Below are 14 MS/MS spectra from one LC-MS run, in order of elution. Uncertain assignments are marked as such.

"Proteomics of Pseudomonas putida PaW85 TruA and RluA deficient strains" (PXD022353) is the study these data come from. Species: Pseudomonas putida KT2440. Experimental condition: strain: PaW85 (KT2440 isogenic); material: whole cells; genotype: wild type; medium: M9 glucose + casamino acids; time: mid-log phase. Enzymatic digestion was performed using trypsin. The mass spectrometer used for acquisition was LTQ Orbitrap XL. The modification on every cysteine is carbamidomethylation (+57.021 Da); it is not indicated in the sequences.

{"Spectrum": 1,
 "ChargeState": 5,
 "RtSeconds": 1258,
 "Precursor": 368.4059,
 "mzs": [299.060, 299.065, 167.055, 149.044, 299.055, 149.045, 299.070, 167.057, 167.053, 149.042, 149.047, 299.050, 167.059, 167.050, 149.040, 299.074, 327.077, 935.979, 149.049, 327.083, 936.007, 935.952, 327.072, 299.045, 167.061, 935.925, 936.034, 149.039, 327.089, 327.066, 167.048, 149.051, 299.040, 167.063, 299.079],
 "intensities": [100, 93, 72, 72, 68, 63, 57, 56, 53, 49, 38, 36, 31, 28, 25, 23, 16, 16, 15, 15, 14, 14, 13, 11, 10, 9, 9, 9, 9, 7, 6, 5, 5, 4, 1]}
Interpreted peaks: none
Candidates, best first: unidentified

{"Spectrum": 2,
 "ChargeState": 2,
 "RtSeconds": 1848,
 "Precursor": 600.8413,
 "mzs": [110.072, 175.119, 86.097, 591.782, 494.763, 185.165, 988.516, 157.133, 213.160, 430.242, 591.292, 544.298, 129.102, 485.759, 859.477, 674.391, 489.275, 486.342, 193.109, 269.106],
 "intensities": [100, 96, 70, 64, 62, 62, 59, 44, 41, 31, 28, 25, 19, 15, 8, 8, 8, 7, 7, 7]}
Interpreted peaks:
175.119	y1
86.097	imm L/I
494.763	y10++
185.165	a2
988.516	y10
213.160	b2
430.242	y9++
544.298	y11++
485.759	y10-H2O++
859.477	y9
674.391	y7
489.275	y5
Candidates, best first: {"IVEGQGKGASVR": 0.85}
Precursor mass error: +4.8 ppm
Explained intensity: 64%
Protein match: Lipoprotein (PP_5304, Q88C79)
Taxon: Pseudomonas putida

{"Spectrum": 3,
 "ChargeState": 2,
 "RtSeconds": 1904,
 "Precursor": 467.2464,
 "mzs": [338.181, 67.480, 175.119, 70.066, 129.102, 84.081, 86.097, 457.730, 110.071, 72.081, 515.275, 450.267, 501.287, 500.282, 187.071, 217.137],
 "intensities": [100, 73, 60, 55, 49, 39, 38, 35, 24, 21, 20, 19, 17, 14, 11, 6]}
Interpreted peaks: none
Candidates, best first: no reliable match

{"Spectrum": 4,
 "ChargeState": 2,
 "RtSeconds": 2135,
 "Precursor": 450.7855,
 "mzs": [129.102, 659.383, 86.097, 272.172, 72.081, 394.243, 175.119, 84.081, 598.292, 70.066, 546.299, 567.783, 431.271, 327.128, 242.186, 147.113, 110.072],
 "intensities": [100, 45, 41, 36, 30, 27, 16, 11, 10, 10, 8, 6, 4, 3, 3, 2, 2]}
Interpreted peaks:
659.383	y5
86.097	imm L/I
175.119	y1
84.081	imm K-NH3
546.299	y4
242.186	b2
Candidates, best first: {"KLLKENR": 0.70}

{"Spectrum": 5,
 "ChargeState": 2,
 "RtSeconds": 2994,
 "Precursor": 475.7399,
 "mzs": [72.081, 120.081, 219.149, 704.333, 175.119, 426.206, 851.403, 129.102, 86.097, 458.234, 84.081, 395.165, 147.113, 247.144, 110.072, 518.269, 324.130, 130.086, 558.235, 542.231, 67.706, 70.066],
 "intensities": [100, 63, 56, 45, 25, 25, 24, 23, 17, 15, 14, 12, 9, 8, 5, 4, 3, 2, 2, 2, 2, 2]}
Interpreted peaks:
72.081	imm V
120.081	imm F
219.149	a2
704.333	y6
426.206	y7++
851.403	y7
129.102	y1-H2O
84.081	imm K-NH3
395.165	int GEHA
147.113	y1
247.144	b2
110.072	imm H
518.269	y4
324.130	int GEH
130.086	y1-NH3
Candidates, best first: {"VFGEHAYK": 0.80}

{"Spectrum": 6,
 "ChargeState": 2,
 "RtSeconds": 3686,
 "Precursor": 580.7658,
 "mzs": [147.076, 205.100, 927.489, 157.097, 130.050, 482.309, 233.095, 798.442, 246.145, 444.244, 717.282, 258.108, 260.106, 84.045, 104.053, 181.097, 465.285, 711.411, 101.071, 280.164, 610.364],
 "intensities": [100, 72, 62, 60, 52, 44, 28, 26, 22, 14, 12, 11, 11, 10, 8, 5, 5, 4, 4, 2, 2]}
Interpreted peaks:
147.076	y1
130.050	y1-NH3
246.145	y2
444.244	y4
717.282	b7
258.108	int EAG
260.106	b2
84.045	imm E-H2O
104.053	imm M
101.071	imm Q
Candidates, best first: {"MQEAGEAPTVQ": 0.90}
Precursor mass error: -0.8 ppm
Explained intensity: 44%
Protein match: Protein-export protein SecB (secB, Q88CX7)
Taxon: Pseudomonas putida
Probably mixed in: TMESTQPPIR (2+, m/z 580.29): b2 233.095, y4 482.309, y5 610.364, y6 711.411, y7 798.442, y8 927.489

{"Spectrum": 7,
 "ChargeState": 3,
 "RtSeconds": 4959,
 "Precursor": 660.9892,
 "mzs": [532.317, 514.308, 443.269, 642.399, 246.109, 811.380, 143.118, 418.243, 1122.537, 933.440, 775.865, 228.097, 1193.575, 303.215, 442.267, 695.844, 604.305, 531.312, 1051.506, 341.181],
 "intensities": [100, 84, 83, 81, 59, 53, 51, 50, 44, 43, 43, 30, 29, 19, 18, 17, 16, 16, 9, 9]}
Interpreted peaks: none
Candidates, best first: no reliable match

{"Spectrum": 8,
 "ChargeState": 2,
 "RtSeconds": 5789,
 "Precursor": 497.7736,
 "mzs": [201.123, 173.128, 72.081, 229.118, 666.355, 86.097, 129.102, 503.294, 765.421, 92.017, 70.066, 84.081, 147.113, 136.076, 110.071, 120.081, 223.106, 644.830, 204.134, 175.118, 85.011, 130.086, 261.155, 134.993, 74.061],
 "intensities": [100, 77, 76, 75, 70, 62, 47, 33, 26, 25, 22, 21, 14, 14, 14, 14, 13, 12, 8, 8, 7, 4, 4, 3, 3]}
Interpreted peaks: none
Candidates, best first: no peptide assigned

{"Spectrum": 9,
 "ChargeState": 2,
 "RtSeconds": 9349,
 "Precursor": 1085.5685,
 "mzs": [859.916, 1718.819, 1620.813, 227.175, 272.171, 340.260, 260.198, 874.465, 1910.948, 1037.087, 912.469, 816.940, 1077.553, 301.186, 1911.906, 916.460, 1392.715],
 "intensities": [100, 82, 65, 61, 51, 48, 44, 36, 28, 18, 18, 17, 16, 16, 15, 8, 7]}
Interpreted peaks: none
Candidates, best first: unidentified

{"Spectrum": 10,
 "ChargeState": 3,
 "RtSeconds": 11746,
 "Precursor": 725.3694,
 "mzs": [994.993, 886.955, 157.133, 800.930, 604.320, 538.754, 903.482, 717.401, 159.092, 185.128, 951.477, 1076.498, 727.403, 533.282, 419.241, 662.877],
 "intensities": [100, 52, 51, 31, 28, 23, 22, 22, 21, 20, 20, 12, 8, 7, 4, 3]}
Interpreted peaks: none
Candidates, best first: not identified

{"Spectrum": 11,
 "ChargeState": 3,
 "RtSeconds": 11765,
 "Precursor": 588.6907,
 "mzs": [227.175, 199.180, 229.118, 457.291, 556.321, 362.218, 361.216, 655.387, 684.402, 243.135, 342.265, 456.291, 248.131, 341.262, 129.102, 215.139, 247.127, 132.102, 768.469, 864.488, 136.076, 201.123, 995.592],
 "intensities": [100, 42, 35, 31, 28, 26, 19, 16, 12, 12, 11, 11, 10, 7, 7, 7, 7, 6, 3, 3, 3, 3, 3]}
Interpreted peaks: none
Candidates, best first: no peptide assigned

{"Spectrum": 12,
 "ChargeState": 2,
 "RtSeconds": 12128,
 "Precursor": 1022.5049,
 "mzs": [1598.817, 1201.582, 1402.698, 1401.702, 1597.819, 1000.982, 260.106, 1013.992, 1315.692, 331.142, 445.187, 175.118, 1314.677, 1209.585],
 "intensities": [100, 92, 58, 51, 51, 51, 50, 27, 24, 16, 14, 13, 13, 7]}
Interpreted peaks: none
Candidates, best first: unassigned
Part of the spectrum fits: MQANPVSISLSSYGADFVR (2+, m/z 1021.51): y1 175.118, b2 260.106, b3 331.142, b4 445.187, y11 1201.582, y12 1314.677, y13 1401.702, y15 1597.819

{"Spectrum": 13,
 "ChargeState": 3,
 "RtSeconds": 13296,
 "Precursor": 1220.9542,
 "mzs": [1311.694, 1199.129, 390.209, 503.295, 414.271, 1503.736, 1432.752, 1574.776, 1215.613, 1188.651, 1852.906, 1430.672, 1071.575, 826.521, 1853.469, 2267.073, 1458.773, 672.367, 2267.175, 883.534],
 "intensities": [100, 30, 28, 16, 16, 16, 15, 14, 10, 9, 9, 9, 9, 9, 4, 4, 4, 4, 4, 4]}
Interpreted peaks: none
Candidates, best first: no peptide assigned

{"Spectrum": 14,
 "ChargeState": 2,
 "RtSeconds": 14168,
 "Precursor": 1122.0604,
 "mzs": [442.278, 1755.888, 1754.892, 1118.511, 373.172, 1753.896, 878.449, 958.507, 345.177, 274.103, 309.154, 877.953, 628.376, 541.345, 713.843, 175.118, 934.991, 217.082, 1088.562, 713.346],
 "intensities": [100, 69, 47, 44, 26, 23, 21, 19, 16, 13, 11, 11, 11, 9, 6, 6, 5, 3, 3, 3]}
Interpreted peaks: none
Candidates, best first: none found